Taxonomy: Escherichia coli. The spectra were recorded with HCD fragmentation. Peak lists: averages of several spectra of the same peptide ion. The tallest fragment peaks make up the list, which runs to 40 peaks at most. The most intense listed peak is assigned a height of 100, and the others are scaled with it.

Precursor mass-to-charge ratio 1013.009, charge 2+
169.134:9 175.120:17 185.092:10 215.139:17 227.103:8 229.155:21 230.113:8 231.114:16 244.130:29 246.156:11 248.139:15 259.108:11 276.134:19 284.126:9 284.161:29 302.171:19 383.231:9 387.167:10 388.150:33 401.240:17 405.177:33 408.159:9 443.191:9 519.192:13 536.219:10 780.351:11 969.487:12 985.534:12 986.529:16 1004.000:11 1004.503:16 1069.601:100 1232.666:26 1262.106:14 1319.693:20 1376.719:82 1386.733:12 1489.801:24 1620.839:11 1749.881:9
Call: QFEMLGSYPLNESVAIAR
Confidence in the match: firm
Competing matches: none
Modified residues: none
Elemental formula: C90H141N23O28S
Cleavages seen: 9 of 17
Protein: Ribosomal protein bS6--L-glutamate ligase (rimK, P0C0U4)
Stretches of unproven order: Q1-F2, P9-I16
What each peak is:
| m/z | ion |
|---|---|
| 175.120 | y1 |
| 246.156 | y2 |
| 1069.601 | y10 |
| 1232.666 | y11 |
| 1319.693 | y12 |
| 1376.719 | y13 |
| 1489.801 | y14 |
| 1620.839 | y15 |
| 1749.881 | y16 |
| 276.134 | b2 |
| 405.177 | b3 |
| 536.219 | b4 |
| 259.108 | b2-NH3 |
| 387.167 | b3-H2O |
| 388.150 | b3-NH3 |
| 519.192 | b4-NH3 |
| 248.139 | a2 |
| 1004.000 | p-H2O++ |
| 1004.503 | p-NH3++ |
| 408.159 | int FEM |